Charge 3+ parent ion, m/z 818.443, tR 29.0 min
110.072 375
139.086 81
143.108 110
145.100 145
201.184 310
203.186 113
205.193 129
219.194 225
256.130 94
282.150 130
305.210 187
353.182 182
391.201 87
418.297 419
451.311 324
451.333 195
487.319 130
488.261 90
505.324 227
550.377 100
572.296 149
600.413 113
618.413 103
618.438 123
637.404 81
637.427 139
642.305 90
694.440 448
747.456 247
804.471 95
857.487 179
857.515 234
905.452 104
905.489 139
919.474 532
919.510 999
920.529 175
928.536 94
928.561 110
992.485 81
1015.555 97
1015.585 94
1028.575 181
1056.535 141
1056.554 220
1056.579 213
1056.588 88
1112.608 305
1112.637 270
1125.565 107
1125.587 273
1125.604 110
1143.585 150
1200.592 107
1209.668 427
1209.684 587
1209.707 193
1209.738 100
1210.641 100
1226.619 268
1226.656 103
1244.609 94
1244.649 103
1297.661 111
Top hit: (itraq8)-LSLEGDHSTPPSAYGSVK(itraq8) [0.99]
Modifications: an iTRAQ 8-plex tag on the N-terminus and an iTRAQ 8-plex tag on K18; Calculated monoisotopic mass: 2452.3059 Da; Explained intensity: 54%; Bonds covered: 17 of 17; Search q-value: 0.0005; Organism: Felis catus; Observed mass: 2452.307 Da
Assignments:
110.072,H immonium
256.130,int PSA
305.210,whole tag
353.182,int PPSA
418.297,b1
451.311,y1
487.319,b2-H2O
505.324,b2
550.377,y2
572.296,b8++
600.413,b3-H2O
618.413,b3
637.427,y3
694.440,y4
747.456,b4
804.471,b5
857.515,y5
919.510,b6
928.536,y6
1015.585,y7
1056.554,b7
1112.637,y8
1125.587,b8-H2O
1143.585,b8
1209.684,y9
1226.619,b9-H2O
1244.649,b9

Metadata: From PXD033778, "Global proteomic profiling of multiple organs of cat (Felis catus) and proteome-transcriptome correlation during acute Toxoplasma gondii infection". Organism: Felis catus. Experimental condition: time: 7 days post-infection. The proteins underwent trypsin digestion. These spectra were measured on TripleTOF 5600.